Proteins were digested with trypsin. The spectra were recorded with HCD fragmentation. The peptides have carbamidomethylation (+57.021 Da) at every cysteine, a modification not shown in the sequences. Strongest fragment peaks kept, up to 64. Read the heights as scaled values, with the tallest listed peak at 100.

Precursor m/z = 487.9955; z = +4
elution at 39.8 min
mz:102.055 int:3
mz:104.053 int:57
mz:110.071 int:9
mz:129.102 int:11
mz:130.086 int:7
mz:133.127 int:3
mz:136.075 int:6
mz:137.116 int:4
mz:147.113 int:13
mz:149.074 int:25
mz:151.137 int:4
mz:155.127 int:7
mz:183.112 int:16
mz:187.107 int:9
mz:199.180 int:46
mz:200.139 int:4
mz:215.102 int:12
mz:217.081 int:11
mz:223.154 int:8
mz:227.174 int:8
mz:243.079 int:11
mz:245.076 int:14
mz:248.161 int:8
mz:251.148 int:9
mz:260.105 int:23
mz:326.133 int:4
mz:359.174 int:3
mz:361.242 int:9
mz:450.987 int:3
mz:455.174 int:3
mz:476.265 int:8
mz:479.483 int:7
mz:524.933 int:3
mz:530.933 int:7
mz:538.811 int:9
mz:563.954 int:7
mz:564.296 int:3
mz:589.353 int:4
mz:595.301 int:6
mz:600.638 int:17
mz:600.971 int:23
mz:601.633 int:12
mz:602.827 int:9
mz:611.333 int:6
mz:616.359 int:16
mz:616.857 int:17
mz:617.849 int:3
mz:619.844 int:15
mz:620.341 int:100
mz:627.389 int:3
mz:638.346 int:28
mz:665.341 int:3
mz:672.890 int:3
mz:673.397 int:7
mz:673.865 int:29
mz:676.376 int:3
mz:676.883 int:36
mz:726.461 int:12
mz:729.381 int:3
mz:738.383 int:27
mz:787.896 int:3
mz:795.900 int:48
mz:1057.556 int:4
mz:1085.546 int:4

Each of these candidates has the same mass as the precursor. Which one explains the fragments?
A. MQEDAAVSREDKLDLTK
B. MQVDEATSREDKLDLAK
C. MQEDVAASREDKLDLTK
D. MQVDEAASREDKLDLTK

Answer: D

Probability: 0.99
Matched peaks:
- y1, 147.113
- y2, 248.161
- y3, 361.242
- y4, 476.265
- y5, 589.353
- y10 2+, 602.827
- y11 2+, 638.346
- y12 2+, 673.865
- y13 2+, 738.383
- y14 2+, 795.900
- y14 3+, 530.933
- y15 3+, 563.954
- b2, 260.105
- b3, 359.174
- b16 3+, 601.633
- y1-H2O, 129.102
- y1-NH3, 130.086
- y13-H2O 2+, 729.381
- b2-NH3, 243.079
- E immonium, 102.055
- M immonium, 104.053